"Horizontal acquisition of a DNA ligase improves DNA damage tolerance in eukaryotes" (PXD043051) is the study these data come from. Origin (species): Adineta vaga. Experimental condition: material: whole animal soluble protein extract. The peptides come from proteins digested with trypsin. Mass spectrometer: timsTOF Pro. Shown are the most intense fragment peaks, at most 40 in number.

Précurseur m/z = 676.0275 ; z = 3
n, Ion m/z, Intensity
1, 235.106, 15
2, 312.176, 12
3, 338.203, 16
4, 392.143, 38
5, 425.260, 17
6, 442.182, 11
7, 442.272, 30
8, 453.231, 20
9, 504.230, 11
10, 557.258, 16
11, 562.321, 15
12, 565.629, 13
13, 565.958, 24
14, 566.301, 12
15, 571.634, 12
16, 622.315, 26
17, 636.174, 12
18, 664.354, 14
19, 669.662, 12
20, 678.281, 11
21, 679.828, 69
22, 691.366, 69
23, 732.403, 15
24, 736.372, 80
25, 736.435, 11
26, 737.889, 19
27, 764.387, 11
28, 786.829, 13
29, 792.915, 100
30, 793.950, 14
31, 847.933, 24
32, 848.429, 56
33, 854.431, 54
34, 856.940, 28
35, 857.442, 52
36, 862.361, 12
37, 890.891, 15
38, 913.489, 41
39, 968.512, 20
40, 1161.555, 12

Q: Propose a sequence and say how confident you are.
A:
1. SLLQILDFELYEHIHR 99%

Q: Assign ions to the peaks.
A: 312.176 y2, 392.143 int(DFE), 425.260 y3, 442.272 b4, 562.321 y4, 571.634 y13^3, 622.315 y9^2, 679.828 y10^2, 691.366 y5, 736.372 y11^2, 792.915 y12^2, 847.933 y13-H2O^2, 848.429 y13-NH3^2, 854.431 y6, 856.940 y13^2, 857.442 y13^2+i, 913.489 y14^2